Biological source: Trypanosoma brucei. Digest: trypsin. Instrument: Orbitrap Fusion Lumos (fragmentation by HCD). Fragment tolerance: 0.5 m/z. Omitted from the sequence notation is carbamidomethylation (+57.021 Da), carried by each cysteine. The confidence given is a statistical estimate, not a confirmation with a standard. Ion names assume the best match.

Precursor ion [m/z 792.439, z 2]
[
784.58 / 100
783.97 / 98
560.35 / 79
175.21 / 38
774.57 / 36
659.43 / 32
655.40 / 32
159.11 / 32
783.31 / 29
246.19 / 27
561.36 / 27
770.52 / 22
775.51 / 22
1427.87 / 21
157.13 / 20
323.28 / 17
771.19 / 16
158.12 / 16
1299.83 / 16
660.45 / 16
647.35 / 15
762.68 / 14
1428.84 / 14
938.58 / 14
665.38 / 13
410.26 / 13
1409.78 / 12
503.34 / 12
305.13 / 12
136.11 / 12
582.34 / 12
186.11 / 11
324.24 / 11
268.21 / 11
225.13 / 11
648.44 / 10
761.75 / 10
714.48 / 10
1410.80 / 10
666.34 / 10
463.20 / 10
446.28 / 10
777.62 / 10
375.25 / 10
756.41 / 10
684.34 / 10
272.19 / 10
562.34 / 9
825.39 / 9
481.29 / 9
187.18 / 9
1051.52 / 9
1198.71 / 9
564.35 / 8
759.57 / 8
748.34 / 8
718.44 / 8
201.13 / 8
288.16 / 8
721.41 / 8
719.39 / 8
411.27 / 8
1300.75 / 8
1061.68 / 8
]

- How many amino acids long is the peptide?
  A total of 13 residues.

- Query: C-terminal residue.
  The residue is arginine (R).

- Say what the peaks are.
    175.21 y1 +R
  825.39 y7
  938.58 y8 +L
  1051.52 y9 +I
  1198.71 y10 +F
  1299.83 y11 +T
  1427.87 y12 +K
  714.48 y12++
  759.57 b6
  1061.68 b9 +TSN
  1409.78 b12 +FSN
  157.13 y1-H2O
  272.19 y2-NH3
  268.21 b2-NH3
  1300.75 y11 isotope
  1410.80 b12 isotope
  1428.84 y12 isotope

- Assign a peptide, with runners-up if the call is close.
  RKTFILTSNFSNR, near certain

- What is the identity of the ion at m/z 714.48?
  The m/z 714.48 peak is y12++, meaning the last 12 residues (KTFILTSNFSNR), charge 2+.